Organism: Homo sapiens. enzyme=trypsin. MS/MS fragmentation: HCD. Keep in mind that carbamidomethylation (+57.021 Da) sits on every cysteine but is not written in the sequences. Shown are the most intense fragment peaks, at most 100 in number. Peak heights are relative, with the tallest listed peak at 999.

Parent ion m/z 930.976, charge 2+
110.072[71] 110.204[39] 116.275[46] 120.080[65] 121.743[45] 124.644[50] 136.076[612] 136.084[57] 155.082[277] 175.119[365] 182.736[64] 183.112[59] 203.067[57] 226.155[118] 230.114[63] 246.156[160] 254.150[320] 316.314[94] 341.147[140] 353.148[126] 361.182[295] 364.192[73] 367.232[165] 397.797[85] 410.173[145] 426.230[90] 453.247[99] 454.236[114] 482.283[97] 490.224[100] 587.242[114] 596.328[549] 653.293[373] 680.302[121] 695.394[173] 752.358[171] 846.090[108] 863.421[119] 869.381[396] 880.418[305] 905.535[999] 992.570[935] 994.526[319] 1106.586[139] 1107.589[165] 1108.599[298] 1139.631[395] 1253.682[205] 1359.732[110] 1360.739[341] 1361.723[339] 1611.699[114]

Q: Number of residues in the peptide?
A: It contains 16 residues.

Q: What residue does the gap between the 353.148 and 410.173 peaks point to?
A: gap=57.025; residue=glycine (G); residue mass=57.021

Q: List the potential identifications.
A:
#1 (+42.01)-FYGPTNFSPIVNHVAR | firm

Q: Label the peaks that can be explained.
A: 175.119 [y1], 246.156 [y2], 482.283 [y4], 596.328 [y5], 695.394 [y6], 905.535 [y8], 992.570 [y9], 1139.631 [y10], 1253.682 [y11], 353.148 [b2], 410.173 [b3], 869.381 [b7], 155.082 [int(GP)], 110.072 [immonium H], 120.080 [immonium F], 136.076 [immonium Y]

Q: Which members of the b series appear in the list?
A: b2, b3 and b7.

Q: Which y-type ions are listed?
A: y1, y2, y4, y5, y6, y8, y9, y10 and y11.

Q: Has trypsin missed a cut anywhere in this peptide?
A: There are none.

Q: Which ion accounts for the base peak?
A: m/z 905.535: y8, the last 8 residues (PIVNHVAR), charge 1+.